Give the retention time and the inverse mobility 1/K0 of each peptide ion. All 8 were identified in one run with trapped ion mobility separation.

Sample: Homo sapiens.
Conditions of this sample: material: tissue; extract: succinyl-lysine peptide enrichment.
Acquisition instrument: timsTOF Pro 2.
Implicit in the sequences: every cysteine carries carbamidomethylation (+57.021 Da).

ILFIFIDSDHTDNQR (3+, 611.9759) RT 50.9 min; 1/K0 = 0.898
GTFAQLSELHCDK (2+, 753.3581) RT 27.1 min; 1/K0 = 1.056
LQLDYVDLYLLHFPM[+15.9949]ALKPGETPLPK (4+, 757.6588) RT 58.6 min; 1/K0 = 1.017
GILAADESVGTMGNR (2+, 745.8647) RT 30.2 min; 1/K0 = 1.017
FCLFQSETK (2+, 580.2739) RT 36.1 min; 1/K0 = 0.914
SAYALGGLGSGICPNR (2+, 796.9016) RT 37.5 min; 1/K0 = 1.058
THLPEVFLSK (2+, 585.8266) RT 33.0 min; 1/K0 = 0.922
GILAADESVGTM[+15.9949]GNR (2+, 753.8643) RT 23.6 min; 1/K0 = 0.998